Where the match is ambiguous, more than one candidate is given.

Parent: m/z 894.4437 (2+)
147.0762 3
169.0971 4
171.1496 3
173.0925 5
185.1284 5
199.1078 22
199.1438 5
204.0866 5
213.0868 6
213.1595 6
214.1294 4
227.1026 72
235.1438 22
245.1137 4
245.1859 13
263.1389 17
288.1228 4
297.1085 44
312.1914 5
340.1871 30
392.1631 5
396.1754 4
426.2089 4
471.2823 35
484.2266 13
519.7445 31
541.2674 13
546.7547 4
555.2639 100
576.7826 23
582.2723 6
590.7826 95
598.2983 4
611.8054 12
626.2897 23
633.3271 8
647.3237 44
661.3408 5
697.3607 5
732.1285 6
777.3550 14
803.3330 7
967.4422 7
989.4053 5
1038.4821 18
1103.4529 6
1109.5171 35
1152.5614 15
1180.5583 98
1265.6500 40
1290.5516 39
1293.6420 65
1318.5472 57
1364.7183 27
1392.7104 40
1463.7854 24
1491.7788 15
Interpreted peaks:
| m/z | ion |
|---|---|
| 169.0971 | b2 |
| 171.1496 | int(VV-CO) |
| 185.1284 | int(AI) |
| 199.1438 | int(VV) |
| 213.1595 | int(IV) |
| 214.1294 | int(RG) |
| 235.1438 | int(VY-CO) |
| 263.1389 | int(VY) |
| 297.1085 | y2 |
| 392.1631 | int(PMY) |
| 396.1754 | y3 |
| 519.7445 | b9++ |
| 546.7547 | b10-NH3++ |
| 555.2639 | b10++ |
| 582.2723 | b11-NH3++ |
| 590.7826 | b11++ |
| 647.3237 | b12++ |
| 1038.4821 | b9 |
| 1109.5171 | b10 |
| 1152.5614 | a11 |
| 1180.5583 | b11 |
| 1265.6500 | a12 |
| 1293.6420 | b12 |
| 1364.7183 | a13 |
| 1392.7104 | b13 |
| 1463.7854 | a14 |
| 1491.7788 | b14 |
ID: APMYYRGAQAAIVVYD - 85% or APMYYRGQAAAIVVYD - 5%
Modifications: none
Molecular formula: C82H122N20O23S
Calculated mass: 1786.8712 Da
Precursor error: +0.9 ppm
Intensity explained: 63%
Backbone bonds with an ion: 7 of 15
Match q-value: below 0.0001
Observed mass: 1786.873 Da
Order taken from the database: A1-P2, M3-Q9, Y15-D16

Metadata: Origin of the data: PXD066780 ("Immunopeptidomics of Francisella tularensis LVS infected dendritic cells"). The samples were not digested with a protease. The instrument in this experiment was Q Exactive.